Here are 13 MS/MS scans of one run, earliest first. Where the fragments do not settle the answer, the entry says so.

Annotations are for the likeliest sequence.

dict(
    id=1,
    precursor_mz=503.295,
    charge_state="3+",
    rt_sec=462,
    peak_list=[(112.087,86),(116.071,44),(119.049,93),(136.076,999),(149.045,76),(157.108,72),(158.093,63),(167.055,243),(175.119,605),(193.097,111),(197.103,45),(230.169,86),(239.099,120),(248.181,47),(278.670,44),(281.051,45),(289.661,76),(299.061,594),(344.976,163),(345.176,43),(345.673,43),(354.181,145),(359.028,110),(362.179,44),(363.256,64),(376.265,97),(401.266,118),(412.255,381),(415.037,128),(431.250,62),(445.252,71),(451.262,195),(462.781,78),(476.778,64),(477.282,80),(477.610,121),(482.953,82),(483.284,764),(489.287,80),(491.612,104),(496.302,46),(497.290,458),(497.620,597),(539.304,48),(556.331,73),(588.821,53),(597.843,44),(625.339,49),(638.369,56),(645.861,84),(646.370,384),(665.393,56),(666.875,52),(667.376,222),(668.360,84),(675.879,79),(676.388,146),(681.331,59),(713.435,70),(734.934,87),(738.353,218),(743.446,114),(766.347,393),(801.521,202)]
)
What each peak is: none made
Hits: not identified

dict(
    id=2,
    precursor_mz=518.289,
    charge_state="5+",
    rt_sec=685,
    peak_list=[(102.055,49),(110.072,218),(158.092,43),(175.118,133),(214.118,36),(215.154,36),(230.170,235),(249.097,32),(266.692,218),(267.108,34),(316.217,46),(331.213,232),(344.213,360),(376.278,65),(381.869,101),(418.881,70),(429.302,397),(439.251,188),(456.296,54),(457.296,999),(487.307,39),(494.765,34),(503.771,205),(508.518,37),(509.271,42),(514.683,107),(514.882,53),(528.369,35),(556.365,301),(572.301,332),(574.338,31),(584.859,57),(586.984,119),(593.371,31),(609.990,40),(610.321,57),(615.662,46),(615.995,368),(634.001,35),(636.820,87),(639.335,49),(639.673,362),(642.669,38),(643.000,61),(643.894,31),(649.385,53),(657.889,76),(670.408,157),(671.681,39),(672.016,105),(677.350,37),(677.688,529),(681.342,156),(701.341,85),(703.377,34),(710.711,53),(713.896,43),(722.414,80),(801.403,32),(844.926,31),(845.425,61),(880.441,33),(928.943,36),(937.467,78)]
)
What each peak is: immonium E 102.055, immonium H 110.072, y(1)-NH3 158.092, y(1) 175.118, int(VN) 214.118, whole tag 230.170, int(EH-H2O) 249.097, y(2)²⁺ 266.692, int(EH) 267.108, a(2) 316.217, y(3)²⁺ 331.213, b(2) 344.213, y(7)³⁺ 381.869, a(3) 429.302, y(5)²⁺ 439.251, b(3) 457.296, int(K(tmt)E) 487.307, y(6)-H2O²⁺ 494.765, y(6)²⁺ 503.771, precursor-NH3⁵⁺ 514.683, precursor-NH3⁵⁺ isotope 514.882, a(4) 528.369, b(4) 556.365, y(7)²⁺ 572.301, int(SK(tmt)E) 574.338, b(8)-NH3²⁺ 584.859, y(10)³⁺ 586.984, b(8)²⁺ 593.371, y(11)³⁺ 615.995, y(8)²⁺ 636.820, y(12)³⁺ 639.673, b(14)³⁺ 642.669, b(14)³⁺ isotope 643.000, b(9)-NH3²⁺ 649.385, b(9)²⁺ 657.889, b(5) 670.408, y(13)³⁺ 677.688, y(9)²⁺ 701.341, int(SK(tmt)EE) 703.377, y(14)³⁺ 710.711, b(10)-NH3²⁺ 713.896, b(10)²⁺ 722.414
Hits:
1. (tmt)-GGIVNASK(tmt)EEHETDEK(tmt)R picked at isotope +1 (99%)
Elemental formula: C101[13C]12H187N28[15N]3O37; Calculated mass: 2585.4018 Da; Cleavages seen: 14 of 16

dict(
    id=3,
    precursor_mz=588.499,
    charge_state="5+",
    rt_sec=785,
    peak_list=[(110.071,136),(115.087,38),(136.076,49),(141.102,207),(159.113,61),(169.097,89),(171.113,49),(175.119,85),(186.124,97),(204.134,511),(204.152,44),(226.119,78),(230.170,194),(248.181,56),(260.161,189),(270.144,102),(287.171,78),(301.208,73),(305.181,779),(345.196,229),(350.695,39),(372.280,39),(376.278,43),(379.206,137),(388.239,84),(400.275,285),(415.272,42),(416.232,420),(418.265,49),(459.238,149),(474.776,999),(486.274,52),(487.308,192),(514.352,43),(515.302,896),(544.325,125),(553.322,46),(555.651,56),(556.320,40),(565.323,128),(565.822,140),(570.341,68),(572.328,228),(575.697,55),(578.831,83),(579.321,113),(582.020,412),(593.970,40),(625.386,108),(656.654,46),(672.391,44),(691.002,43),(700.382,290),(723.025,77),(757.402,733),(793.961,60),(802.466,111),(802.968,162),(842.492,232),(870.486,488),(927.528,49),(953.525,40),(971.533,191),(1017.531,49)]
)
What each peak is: immonium H 110.071, y(1) 175.119, whole tag 230.170, b(1) 301.208, a(2) 372.280, b(2) 400.275, y(4) 553.322, y(12)³⁺ 593.970, b(4) 625.386, y(14)³⁺ 656.654
Hits:
1. (tmt)-AVPQM(ox)PTGMEK(tmt)EEESEHHLQR picked at isotope +1 (15%)
2. (tmt)-AVPQMPTGM(ox)EK(tmt)EEESEHHLQR picked at isotope +1 (15%)
The fragments leave the site open.

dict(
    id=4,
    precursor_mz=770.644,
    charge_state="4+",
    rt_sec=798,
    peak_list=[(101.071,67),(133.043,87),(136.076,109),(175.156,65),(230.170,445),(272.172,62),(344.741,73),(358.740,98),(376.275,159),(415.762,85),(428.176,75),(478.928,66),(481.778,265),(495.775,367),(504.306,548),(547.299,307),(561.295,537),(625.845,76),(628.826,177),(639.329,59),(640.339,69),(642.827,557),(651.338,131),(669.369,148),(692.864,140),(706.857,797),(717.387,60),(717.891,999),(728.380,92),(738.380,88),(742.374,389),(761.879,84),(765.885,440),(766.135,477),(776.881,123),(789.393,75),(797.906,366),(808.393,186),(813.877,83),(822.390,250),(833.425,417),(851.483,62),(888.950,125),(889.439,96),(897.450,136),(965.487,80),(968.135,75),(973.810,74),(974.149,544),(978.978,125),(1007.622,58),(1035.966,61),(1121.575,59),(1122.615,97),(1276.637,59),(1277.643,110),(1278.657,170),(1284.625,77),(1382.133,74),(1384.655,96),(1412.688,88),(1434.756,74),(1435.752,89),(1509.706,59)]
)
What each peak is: immonium Q 101.071, immonium C(cam) 133.043, immonium Y 136.076, whole tag 230.170, b(2)²⁺ 358.740, y(1) 376.275, b(3)²⁺ 415.762, int(PSQD) 428.176, y(8)³⁺ 478.928, b(4)²⁺ 495.775, y(4)²⁺ 504.306, b(5)²⁺ 561.295, y(6)²⁺ 625.845, b(6)²⁺ 642.827, y(7)²⁺ 669.369, b(7)²⁺ 706.857, y(8)²⁺ 717.891, b(8)²⁺ 742.374, precursor-NH3⁴⁺ 765.885, precursor-NH3⁴⁺ isotope 766.135, y(9)-NH3²⁺ 789.393, y(9)²⁺ 797.906, b(9)-NH3²⁺ 813.877, b(9)²⁺ 822.390, y(10)²⁺ 833.425, y(11)-NH3²⁺ 888.950, y(11)²⁺ 897.450, y(12)²⁺ 978.978, y(4) 1007.622, b(13)²⁺ 1035.966, b(5) 1121.575, y(5) 1122.615, b(6) 1284.625, b(7) 1412.688, y(8) 1434.756, y(8) isotope 1435.752
Hits:
1. (tmt)-K(tmt)ENC(cam)MYQAC(cam)PSQDC(cam)NK(tmt)K(tmt) picked at isotope +2 (99%)
Elemental formula: C117[13C]16H217N31[15N]4O39S4; Calculated mass: 3076.5374 Da; Cleavages seen: 13 of 16

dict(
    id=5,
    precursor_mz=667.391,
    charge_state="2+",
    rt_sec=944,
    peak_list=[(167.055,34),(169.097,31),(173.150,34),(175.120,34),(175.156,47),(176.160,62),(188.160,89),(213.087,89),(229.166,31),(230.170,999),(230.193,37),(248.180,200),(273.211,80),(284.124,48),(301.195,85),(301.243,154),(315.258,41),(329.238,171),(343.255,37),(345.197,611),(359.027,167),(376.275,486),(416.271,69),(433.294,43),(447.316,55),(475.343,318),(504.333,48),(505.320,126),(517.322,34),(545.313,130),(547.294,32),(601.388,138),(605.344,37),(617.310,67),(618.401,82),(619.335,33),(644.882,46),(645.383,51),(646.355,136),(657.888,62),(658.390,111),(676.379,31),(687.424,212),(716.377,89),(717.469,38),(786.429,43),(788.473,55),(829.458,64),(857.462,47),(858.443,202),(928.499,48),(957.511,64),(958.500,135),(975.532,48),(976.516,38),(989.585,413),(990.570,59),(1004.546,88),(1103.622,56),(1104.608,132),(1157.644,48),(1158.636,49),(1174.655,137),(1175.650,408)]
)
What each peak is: whole tag 230.170, a(1) 301.243, b(1) 329.238, y(1) 376.275, b(2) 416.271, y(2) 475.343, a(3) 517.322, b(3) 545.313, b(4) 646.355, precursor-H2O²⁺ 657.888, precursor-H2O²⁺ isotope 658.390, y(4) 687.424, y(5) 788.473, b(6) 858.443, b(7) 957.511, y(7) 1004.546
Hits:
1. (tmt)-VSETPDVK(tmt) picked at isotope +1 (98%)
Elemental formula: C53[13C]8H103N11[15N]2O19; Calculated mass: 1331.7702 Da; Cleavages seen: 6 of 7

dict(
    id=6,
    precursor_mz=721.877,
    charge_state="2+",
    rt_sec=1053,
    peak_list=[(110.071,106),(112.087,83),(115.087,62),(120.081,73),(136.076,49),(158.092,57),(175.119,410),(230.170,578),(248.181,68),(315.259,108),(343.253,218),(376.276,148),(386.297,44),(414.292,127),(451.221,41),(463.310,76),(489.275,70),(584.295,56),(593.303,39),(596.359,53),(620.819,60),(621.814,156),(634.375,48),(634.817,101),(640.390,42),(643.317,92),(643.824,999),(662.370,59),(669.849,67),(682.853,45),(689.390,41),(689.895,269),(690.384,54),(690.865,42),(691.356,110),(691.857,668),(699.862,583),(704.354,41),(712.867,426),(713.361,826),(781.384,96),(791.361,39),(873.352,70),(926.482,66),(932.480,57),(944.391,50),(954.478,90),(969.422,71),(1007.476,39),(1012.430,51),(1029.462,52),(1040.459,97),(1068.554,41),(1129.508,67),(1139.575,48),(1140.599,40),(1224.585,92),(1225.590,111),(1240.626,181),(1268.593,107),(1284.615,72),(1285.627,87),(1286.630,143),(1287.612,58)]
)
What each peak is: immonium R-NH3 112.087, immonium Y 136.076, y(1)-NH3 158.092, y(1) 175.119, whole tag 230.170, a(1) 315.259, b(1) 343.253, a(2) 386.297, b(2) 414.292, y(5) 489.275, a(4) 634.375, b(4) 662.370, precursor-H2O²⁺ 712.867, precursor-NH3²⁺ 713.361, y(7) 781.384, a(6) 926.482, b(6) 954.478, y(9)-NH3 1012.430, y(9) 1029.462
Hits:
1. (tmt)-LAPEYEAAATR with a sodium ion in place of a proton (+21.982 Da); the site is not settled (90%)

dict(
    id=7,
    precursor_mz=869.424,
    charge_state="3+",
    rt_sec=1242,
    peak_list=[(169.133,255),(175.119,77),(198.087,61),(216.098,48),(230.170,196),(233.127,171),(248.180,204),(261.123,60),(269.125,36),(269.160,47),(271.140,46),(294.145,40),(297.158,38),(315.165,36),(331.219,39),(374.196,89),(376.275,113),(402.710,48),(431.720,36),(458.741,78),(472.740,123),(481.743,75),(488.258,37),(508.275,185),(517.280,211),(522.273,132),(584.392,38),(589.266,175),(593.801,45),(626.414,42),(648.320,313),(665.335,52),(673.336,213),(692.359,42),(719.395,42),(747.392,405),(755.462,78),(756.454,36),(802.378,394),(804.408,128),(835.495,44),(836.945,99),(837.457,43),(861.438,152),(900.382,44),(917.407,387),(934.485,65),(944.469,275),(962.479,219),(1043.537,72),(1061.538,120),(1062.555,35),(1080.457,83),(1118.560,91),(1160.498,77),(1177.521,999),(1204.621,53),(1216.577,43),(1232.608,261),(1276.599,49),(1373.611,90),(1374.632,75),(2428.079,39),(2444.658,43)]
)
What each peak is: y(1) 175.119, int(GGT-H2O) 198.087, int(GGT) 216.098, whole tag 230.170, int(PY-CO) 233.127, int(PY) 261.123, int(GNP) 269.125, int(VGN) 271.140, int(VGGT) 315.165, b(1) 331.219, y(4) 488.258, b(3) 517.280, y(10)²⁺ 589.266, b(4) 648.320, y(6) 673.336, a(5) 719.395, b(5) 747.392, y(7) 802.378, b(6) 804.408, b(7) 861.438, y(8)-NH3 900.382, y(8) 917.407, a(8) 934.485, b(8)-H2O 944.469, b(8) 962.479, b(9)-H2O 1043.537, b(9) 1061.538, y(9) 1080.457, b(10) 1118.560, y(10)-NH3 1160.498, y(10) 1177.521, a(11) 1204.621, b(11) 1232.608, y(11) 1276.599
Hits:
1. (tmt)-TADMVGGTVGNPVPYN(deam)EGQGQQR picked at isotope +1 (90%)
Elemental formula: C106[13C]4H174N31[15N]O39S; Calculated mass: 2604.2441 Da; Cleavages seen: 18 of 22

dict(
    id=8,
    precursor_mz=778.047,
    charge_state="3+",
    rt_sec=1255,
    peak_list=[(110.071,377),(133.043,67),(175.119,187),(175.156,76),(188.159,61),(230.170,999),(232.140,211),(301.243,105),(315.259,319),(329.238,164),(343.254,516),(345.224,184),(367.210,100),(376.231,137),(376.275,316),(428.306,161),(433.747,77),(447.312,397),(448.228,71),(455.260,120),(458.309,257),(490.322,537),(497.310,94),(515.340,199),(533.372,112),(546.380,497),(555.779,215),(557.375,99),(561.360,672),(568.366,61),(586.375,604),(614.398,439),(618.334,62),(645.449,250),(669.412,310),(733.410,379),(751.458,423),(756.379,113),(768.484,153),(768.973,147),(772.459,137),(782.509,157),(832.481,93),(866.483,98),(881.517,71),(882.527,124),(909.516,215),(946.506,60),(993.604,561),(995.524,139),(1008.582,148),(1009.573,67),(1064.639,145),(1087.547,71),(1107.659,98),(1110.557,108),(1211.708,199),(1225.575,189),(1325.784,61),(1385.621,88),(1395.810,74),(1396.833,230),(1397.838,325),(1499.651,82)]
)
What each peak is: immonium H 110.071, immonium C(cam) 133.043, y(1) 175.119, whole tag 230.170, y(2) 232.140, a(1) 301.243, b(1) 329.238, y(3) 345.224, y(7)²⁺ 376.231, b(2) 428.306, y(8)²⁺ 433.747, y(4) 458.309, b(3) 515.340, y(10)²⁺ 555.779, y(5) 557.375, b(4)-H2O 568.366, b(4) 586.375, y(6) 614.398, b(5)-CH4SO 669.412, b(5) 733.410, y(7) 751.458, precursor-CH4SO³⁺ 756.379, b(6)-CH4SO 768.484, b(6) 832.481, y(8) 866.483, b(7)-CH4SO 882.527, y(9) 995.524, y(10) 1110.557, y(11) 1225.575, y(12) 1385.621, y(13) 1499.651
Hits:
1. (tmt)-VVSAM(ox)VNC(cam)N(deam)DEDHGVLLGR picked at isotope +1 (90%)
Elemental formula: C93[13C]4H160N27[15N]O34S2; Calculated mass: 2330.1198 Da; Cleavages seen: 18 of 18

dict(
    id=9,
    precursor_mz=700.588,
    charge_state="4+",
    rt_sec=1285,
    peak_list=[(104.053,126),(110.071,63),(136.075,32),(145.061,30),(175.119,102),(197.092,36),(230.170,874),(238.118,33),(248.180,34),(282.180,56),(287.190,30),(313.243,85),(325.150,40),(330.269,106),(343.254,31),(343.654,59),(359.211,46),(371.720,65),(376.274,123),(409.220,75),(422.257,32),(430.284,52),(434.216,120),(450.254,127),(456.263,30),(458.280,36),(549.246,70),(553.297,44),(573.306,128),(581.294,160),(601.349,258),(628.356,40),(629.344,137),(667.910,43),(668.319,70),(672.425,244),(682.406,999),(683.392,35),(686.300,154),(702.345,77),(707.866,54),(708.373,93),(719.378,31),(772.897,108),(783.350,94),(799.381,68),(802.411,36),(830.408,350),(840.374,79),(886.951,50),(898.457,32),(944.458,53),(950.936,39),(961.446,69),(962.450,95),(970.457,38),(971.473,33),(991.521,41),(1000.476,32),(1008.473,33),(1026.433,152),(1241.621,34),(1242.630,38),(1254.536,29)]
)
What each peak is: immonium M 104.053, immonium H 110.071, immonium Y 136.075, y(1) 175.119, whole tag 230.170, b(1) 287.190, y(5)²⁺ 343.654, a(2) 422.257, y(3) 434.216, b(2) 450.254, y(4) 549.246, a(3) 553.297, b(3) 581.294, y(8)²⁺ 628.356, b(4) 668.319, y(5) 686.300, y(9)²⁺ 708.373, y(10)²⁺ 772.897, b(5) 783.350, y(6) 799.381, y(11)²⁺ 830.408, b(6) 840.374, y(12)²⁺ 886.951, y(7) 898.457, y(13)²⁺ 944.458, b(13)²⁺ 950.936, y(14)-NH3²⁺ 971.473, b(14)²⁺ 1000.476, b(8) 1026.433, b(10) 1254.536
Hits:
1. (tmt)-GYMSN(deam)GADIDEC(cam)K(tmt)VIHDVC(cam)R picked at isotope +1 (90%)
Elemental formula: C111[13C]8H190N30[15N]2O39S3; Calculated mass: 2797.3239 Da; Cleavages seen: 18 of 19

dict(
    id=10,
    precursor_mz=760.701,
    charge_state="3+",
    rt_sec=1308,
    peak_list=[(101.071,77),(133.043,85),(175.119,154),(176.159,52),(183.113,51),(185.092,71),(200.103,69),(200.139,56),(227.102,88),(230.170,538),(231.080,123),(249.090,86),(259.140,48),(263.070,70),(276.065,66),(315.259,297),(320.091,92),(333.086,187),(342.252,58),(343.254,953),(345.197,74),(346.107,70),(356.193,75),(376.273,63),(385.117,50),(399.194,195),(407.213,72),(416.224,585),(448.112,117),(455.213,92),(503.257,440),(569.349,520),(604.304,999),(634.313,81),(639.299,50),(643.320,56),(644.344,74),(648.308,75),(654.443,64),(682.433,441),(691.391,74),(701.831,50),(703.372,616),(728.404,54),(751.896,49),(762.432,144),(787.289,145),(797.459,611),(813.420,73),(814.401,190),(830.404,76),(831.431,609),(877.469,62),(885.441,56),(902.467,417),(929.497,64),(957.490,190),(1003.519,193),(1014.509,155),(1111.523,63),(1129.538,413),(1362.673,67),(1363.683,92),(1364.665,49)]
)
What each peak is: immonium Q 101.071, immonium C(cam) 133.043, y(1) 175.119, int(SP) 185.092, y(4)-NH3²⁺ 200.103, int(PE) 227.102, whole tag 230.170, int(M(ox)T-H2O) 231.080, int(M(ox)T) 249.090, int(DM(ox)) 263.070, int(DC(cam)) 276.065, a(1) 315.259, int(GDM(ox)) 320.091, int(DC(cam)G) 333.086, b(1) 343.254, y(4)-NH3 399.194, y(8)-H2O²⁺ 407.213, y(4) 416.224, int(DC(cam)GD) 448.112, int(PEID) 455.213, y(5) 503.257, b(3) 569.349, y(6) 604.304, b(4) 682.433, y(7) 703.372, b(5) 797.459, y(8)-H2O 813.420, y(8)-NH3 814.401, y(8) 831.431, y(9)-NH3 885.441, y(9) 902.467, a(6) 929.497, b(6) 957.490, y(10) 1003.519, b(7) 1014.509, b(8)-H2O 1111.523, b(8) 1129.538
Hits:
1. (tmt)-IPEIDC(cam)GDM(ox)TAQVTSPSGR picked at isotope +1 (99%)
Elemental formula: C90[13C]4H156N25[15N]O35S2; Calculated mass: 2278.0772 Da; Cleavages seen: 15 of 18

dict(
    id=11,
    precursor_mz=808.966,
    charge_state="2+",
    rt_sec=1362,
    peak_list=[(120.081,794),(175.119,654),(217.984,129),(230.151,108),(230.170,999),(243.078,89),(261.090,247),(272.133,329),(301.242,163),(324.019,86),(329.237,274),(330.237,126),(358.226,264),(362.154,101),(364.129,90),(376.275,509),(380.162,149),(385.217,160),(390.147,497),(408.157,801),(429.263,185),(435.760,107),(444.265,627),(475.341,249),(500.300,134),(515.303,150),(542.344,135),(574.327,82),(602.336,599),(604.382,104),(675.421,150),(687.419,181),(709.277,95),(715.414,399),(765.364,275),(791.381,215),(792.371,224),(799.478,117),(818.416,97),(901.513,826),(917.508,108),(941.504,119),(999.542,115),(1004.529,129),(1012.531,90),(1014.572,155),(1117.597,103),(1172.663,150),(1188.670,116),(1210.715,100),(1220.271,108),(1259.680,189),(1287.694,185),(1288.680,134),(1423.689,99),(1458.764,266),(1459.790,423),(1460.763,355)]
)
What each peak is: whole tag 230.170, a(1) 301.242, b(1) 329.237, y(1) 376.275, b(2) 444.265, y(2) 475.341, b(3) 515.303, b(4) 602.336, y(3) 604.382, y(4) 675.421, a(5) 687.419, b(5) 715.414, y(6) 901.513, b(7) 941.504, b(8) 1012.531, y(9) 1172.663, y(10) 1287.694
Hits:
1. (tmt)-VDASLPEAEVK(tmt) picked at isotope +1 (90%)
Elemental formula: C66[13C]8H124N14[15N]2O23; Calculated mass: 1614.9234 Da; Cleavages seen: 9 of 10

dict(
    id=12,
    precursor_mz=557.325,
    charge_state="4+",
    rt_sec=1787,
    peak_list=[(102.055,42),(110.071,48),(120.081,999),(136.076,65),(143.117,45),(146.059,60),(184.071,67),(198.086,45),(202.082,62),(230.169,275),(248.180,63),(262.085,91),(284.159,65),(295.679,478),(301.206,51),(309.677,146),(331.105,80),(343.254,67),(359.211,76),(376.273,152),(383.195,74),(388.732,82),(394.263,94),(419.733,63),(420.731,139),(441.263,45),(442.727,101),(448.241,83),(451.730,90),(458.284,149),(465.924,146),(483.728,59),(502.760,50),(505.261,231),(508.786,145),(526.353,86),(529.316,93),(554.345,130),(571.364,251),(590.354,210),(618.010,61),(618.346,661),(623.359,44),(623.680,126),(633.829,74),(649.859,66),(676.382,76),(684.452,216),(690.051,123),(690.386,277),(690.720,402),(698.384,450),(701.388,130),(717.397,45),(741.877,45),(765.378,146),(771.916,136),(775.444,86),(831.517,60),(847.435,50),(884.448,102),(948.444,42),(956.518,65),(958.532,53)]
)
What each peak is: immonium E 102.055, immonium F 120.081, whole tag 230.169, b(1) 359.211, y(1) 376.273, b(2) 458.284, y(8)³⁺ 465.924, b(3) 571.364, y(12)³⁺ 623.359, y(7)²⁺ 649.859, b(4) 684.452, y(8)²⁺ 698.384, y(9)²⁺ 771.916, b(5) 831.517
Hits:
1. (tmt)-EVLLFPAMK(tmt)PEDK(tmt) with a sodium ion in place of a proton (+21.982 Da) (unlocalised) (90%)

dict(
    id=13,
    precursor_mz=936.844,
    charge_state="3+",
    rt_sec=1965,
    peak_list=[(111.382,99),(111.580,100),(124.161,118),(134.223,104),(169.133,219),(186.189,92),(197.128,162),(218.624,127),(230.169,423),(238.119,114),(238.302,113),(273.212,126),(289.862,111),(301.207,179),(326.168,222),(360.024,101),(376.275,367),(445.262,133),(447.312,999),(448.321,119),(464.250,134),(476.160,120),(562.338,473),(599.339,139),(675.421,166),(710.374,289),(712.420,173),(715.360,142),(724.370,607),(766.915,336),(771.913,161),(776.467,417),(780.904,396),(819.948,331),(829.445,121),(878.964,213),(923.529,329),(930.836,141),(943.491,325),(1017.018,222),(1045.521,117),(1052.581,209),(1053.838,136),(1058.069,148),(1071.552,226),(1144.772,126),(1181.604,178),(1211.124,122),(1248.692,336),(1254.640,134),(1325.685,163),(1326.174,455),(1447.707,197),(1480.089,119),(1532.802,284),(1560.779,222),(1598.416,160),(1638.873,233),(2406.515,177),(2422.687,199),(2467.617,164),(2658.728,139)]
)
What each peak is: none made
Hits: unidentified

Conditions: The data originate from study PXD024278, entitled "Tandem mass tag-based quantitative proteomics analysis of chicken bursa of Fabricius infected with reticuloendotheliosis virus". This sample is of Gallus gallus origin. Sample conditions: strain: specific-pathogen-free chicken; material: bursa of Fabricius; fraction: 5. Digestion was done with trypsin. Instrument = Q Exactive Plus; fragmentation = HCD.